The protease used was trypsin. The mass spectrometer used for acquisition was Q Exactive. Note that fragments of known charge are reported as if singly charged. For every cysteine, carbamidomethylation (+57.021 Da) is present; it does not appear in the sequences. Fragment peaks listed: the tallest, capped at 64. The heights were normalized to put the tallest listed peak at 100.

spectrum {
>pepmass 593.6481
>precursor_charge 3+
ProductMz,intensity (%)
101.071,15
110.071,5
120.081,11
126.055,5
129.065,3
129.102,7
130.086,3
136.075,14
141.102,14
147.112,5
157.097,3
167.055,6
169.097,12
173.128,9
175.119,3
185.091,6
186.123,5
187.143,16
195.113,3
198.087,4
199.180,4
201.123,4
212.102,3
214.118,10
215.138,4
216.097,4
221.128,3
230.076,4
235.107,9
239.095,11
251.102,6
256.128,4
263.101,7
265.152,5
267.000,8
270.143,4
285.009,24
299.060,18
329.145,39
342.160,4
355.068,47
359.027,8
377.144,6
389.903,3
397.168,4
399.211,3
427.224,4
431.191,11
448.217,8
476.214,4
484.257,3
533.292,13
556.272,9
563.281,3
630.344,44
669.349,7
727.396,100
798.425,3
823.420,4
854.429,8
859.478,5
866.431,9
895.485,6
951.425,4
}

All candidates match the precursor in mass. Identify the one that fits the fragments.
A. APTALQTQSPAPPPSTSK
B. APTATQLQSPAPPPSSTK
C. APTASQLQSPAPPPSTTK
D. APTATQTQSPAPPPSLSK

(C)
Matched fragment ions of the b and y series: 3 for A, 4 for B, 10 for C and 4 for D.

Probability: 0.99
Peak labels:
y1 147.112
y5 533.292
y6 630.344
y7 727.396
y8 798.425
y9 895.485
b2 169.097
b3 270.143
b6 556.272
b7 669.349
y1-H2O 129.102
y1-NH3 130.086
b9-H2O 866.431
a2 141.102
internal-SPA 256.128
immonium Q 101.071